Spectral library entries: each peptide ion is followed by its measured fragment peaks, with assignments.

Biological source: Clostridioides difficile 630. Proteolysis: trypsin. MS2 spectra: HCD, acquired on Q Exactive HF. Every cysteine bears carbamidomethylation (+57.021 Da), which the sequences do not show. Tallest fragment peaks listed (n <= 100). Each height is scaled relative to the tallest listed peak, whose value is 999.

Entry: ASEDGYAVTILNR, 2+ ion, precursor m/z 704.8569
786.485(999) [y7]
616.379(750) [y5]
715.448(607) [y6]
1006.572(425) [y9]
1121.595(301) [y10]
136.076(249) [imm Y]
949.544(245) [y8]
402.249(215) [y3]
102.055(187) [imm E]
129.103(164)
210.410(156)
515.334(149) [y4]
175.119(141) [y1]
159.076(129) [b2]
173.092(116)
141.066(115) [b2-H2O]
605.218(94) [b6-H2O]
199.071(92) [int SE-H2O]
131.082(92) [a2]
289.161(88) [y2]
270.108(86) [b3-H2O]
120.081(85)
147.113(83)
332.109(82) [int SED]
336.119(79) [int DGY]
230.115(63)
256.201(50)
201.087(49)
650.352(48)
292.129(47) [int GYA]
419.157(46)
784.910(45)
127.087(44)
143.118(43)
385.219(42) [y3-NH3]
227.067(42) [int ED-H2O]
189.087(42) [int SE-CO]
804.390(39)
407.154(38) [int DGYA]
294.181(38)
302.099(38) [int EDG]
1250.644(37) [y11]
272.134(36) [y2-NH3]
245.076(35) [int ED]
595.237(33) [a6]
221.092(33) [int GY]
130.086(32)
409.244(32)
119.081(31)
277.116(31)
284.089(31) [int EDG-H2O]
521.187(31)
623.226(30) [b6]
403.146(29) [b4]
217.082(28) [int SE]
145.098(28)
507.168(27)
758.438(27)
185.164(26)
587.212(26)
785.396(26)
371.117(26)
113.072(26)
769.466(25) [y7-NH3]
524.203(25)
917.467(25)
442.153(24) [b5-H2O]
518.188(24)
401.148(24)
305.981(24)
187.144(24)
381.212(23)
199.179(23)
455.460(22)
288.120(22) [b3]
235.107(21) [int YA]
201.123(20) [int VT]
346.492(20)
125.498(19)
ID confidence: very high, 99%

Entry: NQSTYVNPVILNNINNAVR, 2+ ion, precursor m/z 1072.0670
1336.773(999) [y12]
1450.815(602) [y13]
1027.565(562) [y9]
243.109(455) [b2]
413.178(308) [b4-H2O]
1140.652(299) [y10]
914.478(289) [y8]
226.083(210) [b2-NH3]
1549.886(205) [y14]
576.240(189) [b5-H2O]
395.167(158)
132.077(158)
573.310(147) [y5]
136.076(124) [imm Y]
312.130(123) [b3-H2O]
396.153(116)
334.138(115) [int STY-H2O]
800.440(105) [y7]
175.119(102) [y1]
559.218(100)
693.318(85) [b6]
1712.942(81) [y15]
330.142(78) [b3]
352.152(75) [int STY]
431.189(71) [b4]
1240.728(65) [y11 M+1]
658.287(65)
1239.717(63) [y11]
1319.738(61) [y12-NH3]
675.309(59) [b6-H2O]
378.141(58)
790.344(58) [b7-NH3]
686.393(57) [y6]
265.119(56) [int TY]
295.105(55)
148.525(54)
305.975(54)
594.252(54) [b5]
209.056(54)
541.204(51)
345.224(51) [y3]
558.236(51)
311.171(50) [int VNP]
377.183(49) [int YVN]
459.269(48) [y4]
531.222(46)
451.217(46) [int STYV]
148.638(44)
1433.790(42) [y13-NH3]
1901.025(39) [y17]
669.380(36)
566.255(36) [a5]
548.249(28)
1337.405(26)
424.255(26) [int NPVI]
772.325(26)
659.275(25)
197.129(25) [int PV]
560.208(25)
263.140(24) [int YV]
299.138(24)
198.088(23)
243.136(23)
462.205(23)
448.187(22)
641.266(22)
657.303(21)
755.299(20)
1461.788(20)
433.209(20)
235.145(20) [int YV-CO]
565.259(19)
1814.017(19) [y16]
313.115(19) [b3-NH3]
1814.987(19)
115.051(19)
645.270(19)
161.198(19)
161.308(19)
1010.536(18) [y9-NH3]
532.215(18)
807.358(18) [b7]
490.193(18)
542.193(18)
897.467(18) [y8-NH3]
114.171(17)
530.231(17)
342.177(17) [int LNN]
1003.468(17)
505.247(17)
310.211(16) [int PVI]
169.134(16) [int PV-CO]
297.155(16)
237.124(15) [int TY-CO]
1561.873(15)
628.239(15)
229.094(15) [int NN]
463.180(15)
445.176(14)
986.465(14) [b9-NH3]
ID confidence: very high, 99%

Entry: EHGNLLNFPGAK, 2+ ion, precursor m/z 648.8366
372.224(999) [y4]
249.098(591) [b2-H2O]
267.109(491) [b2]
1030.568(437) [y10]
221.104(346)
420.162(248) [b4-H2O]
110.072(233) [imm H]
129.103(213) [y1-H2O]
746.419(210) [y7]
519.294(205) [y5]
533.247(201) [b5-H2O]
584.317(190) [y11^2]
147.113(174) [y1]
633.335(174) [y6]
631.318(166)
120.081(154) [imm F]
657.322(143)
136.076(133)
275.171(124) [y3]
218.150(123) [y2]
130.087(113) [y1-NH3]
859.507(112) [y8]
306.121(109) [b3-H2O]
175.119(102)
973.547(100) [y9]
250.080(95)
226.119(92) [int PGA]
324.130(92) [b3]
421.148(85) [b4-NH3]
760.374(83) [b7-H2O]
166.061(80)
640.335(79) [parent-H2O^2 M+1]
551.258(77) [b5]
155.081(77) [int PG]
239.113(70) [a2]
392.170(69)
173.129(69)
505.255(67)
907.448(65) [b8-H2O]
778.384(65) [b7]
925.460(64) [b8]
115.087(63)
438.172(61) [b4]
629.318(60)
176.082(59)
743.345(59)
354.215(58) [y4-H2O]
664.348(57) [b6]
133.043(55)
285.156(54) [int GNL]
375.142(54)
1013.534(53) [y10-NH3]
210.146(53)
646.332(52) [b6-H2O]
639.837(52) [parent-H2O^2]
204.077(50)
659.346(50)
528.280(49)
201.123(49) [y2-NH3]
756.408(48)
771.413(46)
501.283(45)
1048.512(44)
880.453(43)
244.130(42)
890.422(42)
143.118(41)
908.437(41)
195.088(40) [int HG]
1012.511(38)
616.313(37) [y6-NH3]
156.077(37)
642.331(35)
663.356(35)
200.140(35) [y2-H2O]
102.055(33) [a1]
792.400(33)
947.463(33)
575.802(32) [y11-NH3^2]
770.405(31)
228.134(30) [int NL]
597.308(20)
589.809(19)
703.385(19)
796.404(19)
601.315(18)
210.170(18)
488.225(18)
193.097(18)
523.264(17) [a5]
506.248(17)
956.498(16)
194.091(16)
729.395(16) [y7-NH3]
643.325(16)
926.445(16)
862.419(16)
1117.576(16)
223.083(15)
831.503(15)
ID confidence: very high, 99%

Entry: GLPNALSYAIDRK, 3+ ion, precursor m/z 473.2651
143.118(999) [a2]
136.076(624) [imm Y]
852.460(592) [y7]
283.140(524) [int PNA]
212.103(403) [int PN]
602.364(362) [y5]
531.326(344) [y4]
373.219(314)
619.356(291)
418.241(267) [y3]
303.215(259) [y2]
765.428(237) [y6]
197.129(236)
1036.576(205) [y9]
965.541(202) [y8]
112.113(176)
103.040(171)
692.330(166)
175.120(164)
326.169(155)
213.087(151)
169.134(150)
724.376(141)
831.441(138)
483.262(134)
748.401(130) [y6-NH3]
120.082(123)
171.114(122) [b2]
1150.620(121) [y10]
624.341(118) [y11^2]
225.197(114)
575.815(106) [y10^2]
185.092(103)
351.204(96)
129.103(93) [y1-H2O]
186.088(81) [int NA]
396.224(81) [int LPNA]
515.222(79)
167.081(77)
133.086(75)
158.092(74) [int NA-CO]
157.134(73) [int AL-CO]
416.565(72) [y11^3]
356.193(70)
518.796(68) [y9^2]
266.166(62) [y4^2]
540.287(62)
805.413(61)
305.979(60)
184.109(59) [int PN-CO]
403.232(42)
360.157(41)
837.458(41)
691.318(40)
368.231(39)
465.248(39)
628.310(39)
653.370(38) [b7]
201.123(38) [int LS]
299.174(37) [int NAL]
301.685(37) [y5^2]
445.245(36)
152.111(33) [y2^2]
115.086(33)
426.735(32) [y7^2]
1161.583(32)
615.829(32) [y11-NH3^2]
693.323(32)
238.118(31)
637.326(31)
908.488(30)
370.173(30)
466.233(30)
185.128(29) [int AL]
425.265(28)
563.279(27)
290.147(27)
717.369(27)
646.319(26) [int PNALSY]
298.175(25)
952.529(25)
223.109(25)
410.889(24)
119.049(23)
255.146(23)
253.191(22)
662.397(22)
366.704(22)
732.398(22)
130.086(22) [y1-NH3]
125.071(21)
427.230(20)
101.071(19)
113.072(19)
147.113(19) [y1]
514.299(19) [y4-NH3]
1107.442(18)
355.206(18)
407.223(17)
185.165(17)
ID confidence: very high, 99%

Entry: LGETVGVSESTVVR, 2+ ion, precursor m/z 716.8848
933.499(999) [y9]
120.081(423)
777.410(388) [y7]
233.166(355)
261.160(235)
129.102(220)
1032.573(191) [y10]
136.076(170)
260.198(169)
457.229(157)
171.113(156) [b2]
876.480(142) [y8]
147.113(140)
1033.561(136)
1133.611(120) [y11]
1171.554(118)
383.193(118) [b4-H2O]
300.156(115) [b3]
270.108(111) [int GET-H2O]
229.118(109)
175.119(98) [y1]
561.335(95) [y5]
143.118(93) [a2]
488.307(91)
288.120(87) [int GET]
332.197(87)
1029.482(86)
234.145(73)
211.867(64)
130.086(57)
201.124(54)
401.204(53) [b4]
102.055(53) [imm E]
349.210(51)
797.393(50)
1100.529(49)
1106.566(44)
213.086(44)
231.100(44)
898.443(42)
1170.552(42)
690.369(41)
354.204(41)
1105.556(39)
263.163(38)
173.129(37)
900.438(37)
417.208(36)
482.267(35)
211.886(35)
1034.518(35)
103.720(35)
454.258(34)
369.176(33)
220.114(32)
1030.508(32)
272.160(31) [a3]
963.509(31)
933.281(30)
342.200(30)
546.254(29)
799.402(28)
400.178(27)
359.157(26)
187.071(26)
726.346(26)
916.454(26)
227.177(25)
317.034(25)
755.286(25)
219.113(24)
240.444(24)
203.487(23)
191.118(22)
257.160(22) [y2-NH3]
215.138(22)
ID confidence: very high, 99%

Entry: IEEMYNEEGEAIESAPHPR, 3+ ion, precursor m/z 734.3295
793.396(999) [y7]
215.139(825) [a2]
506.284(791) [y4]
664.352(729) [y6]
243.134(680) [b2]
136.076(486) [imm Y]
272.172(461) [y2]
906.484(446) [y8]
977.516(444) [y9]
1163.579(416) [y11]
372.176(351) [b3]
173.129(303)
577.320(287) [y5]
186.088(241)
1292.624(222) [y12]
244.093(218) [int NE]
201.124(198)
102.056(196) [imm E]
1167.564(172)
259.093(150) [int EE]
1266.630(144)
278.113(139) [int YN]
407.156(136) [int YNE]
753.380(134)
129.103(129)
175.119(120) [y1]
233.095(120) [int EM-CO]
390.134(107) [int EEM]
187.071(106) [int EG]
864.453(96)
261.090(96) [int EM]
1421.668(96) [y13]
850.383(91)
727.396(90)
1106.553(89) [y10]
267.117(86)
373.135(85) [int NEE]
216.097(82) [int NE-CO]
775.393(76) [y7-H2O]
1293.611(73)
1080.555(70)
258.109(53) [int GEA]
979.939(52) [y17^2]
584.285(52)
104.053(51) [imm M]
633.821(51)
1067.534(51)
582.292(49) [y11^2]
849.896(49) [y15^2]
110.072(48) [imm H]
253.645(47) [y4^2]
185.164(47)
157.134(45)
1169.598(45)
630.234(45)
372.126(45)
199.070(44)
185.091(43)
993.503(42)
234.144(41)
147.113(41)
241.083(40) [int EE-H2O]
702.333(39) [y13-H2O^2]
1265.629(39)
915.905(39)
667.239(39)
430.157(38) [int NEEG]
726.402(38)
305.972(38)
863.466(38)
489.260(37) [y9^2]
477.229(37)
299.170(36)
316.117(35)
768.857(35)
649.233(35)
355.126(34) [int NEE-H2O]
779.261(34)
1111.670(33)
255.145(33) [y2-NH3]
778.275(33)
120.081(33)
966.475(32)
235.119(32) [int PH]
201.088(32) [int EA]
249.160(32)
724.870(31)
427.215(31)
590.312(31)
1256.586(31)
559.196(30)
690.376(30)
1166.556(30)
187.108(30)
1095.415(30)
1274.639(30)
503.218(30) [b4]
300.193(29)
680.769(29)
143.118(29)
ID confidence: very high, 99%